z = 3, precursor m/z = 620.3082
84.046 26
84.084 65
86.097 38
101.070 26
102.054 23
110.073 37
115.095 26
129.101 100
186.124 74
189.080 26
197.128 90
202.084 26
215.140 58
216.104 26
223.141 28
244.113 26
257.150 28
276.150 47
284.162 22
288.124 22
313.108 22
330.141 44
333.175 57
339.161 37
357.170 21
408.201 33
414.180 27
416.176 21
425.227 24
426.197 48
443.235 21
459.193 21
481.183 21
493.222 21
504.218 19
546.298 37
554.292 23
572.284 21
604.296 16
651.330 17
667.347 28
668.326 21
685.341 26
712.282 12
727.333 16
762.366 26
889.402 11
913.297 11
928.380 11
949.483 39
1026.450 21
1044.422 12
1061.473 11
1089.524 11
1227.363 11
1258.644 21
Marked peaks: [(276.150, "y_2"), (333.175, "y_3"), (546.298, "y_6"), (762.366, "y_8"), (1061.473, "y_11"), (357.170, "b_3"), (685.341, "b_6"), (339.161, "b_3-H2O"), (426.197, "b_4-H2O"), (667.347, "b_6-H2O"), (668.326, "b_6-NH3"), (102.054, "a_1"), (215.140, "a_2"), (86.097, "imm(L/I)"), (101.070, "imm(Q)")]
Putative IDs:
- EINSQLLNGQSEAAAGKE (90%)
Chemical formula: C76H127N23O31
Calculated monoisotopic mass: 1857.9068 Da
Backbone bonds with an ion: 7 of 17
Source protein: Glutamate/serine transporter AimA (aimA, Q45577)
Location: 522-539
Order taken from the database: E1-N3, S4-L6, N8-Q10, S11-E12, K17-E18

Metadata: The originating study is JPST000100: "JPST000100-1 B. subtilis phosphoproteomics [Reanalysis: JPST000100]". In terms of species, the sample is from Bacillus subtilis. The sample: extract: phosphopeptide enrichment. The digest was prepared with trypsin. The peptides were measured on TripleTOF 5600.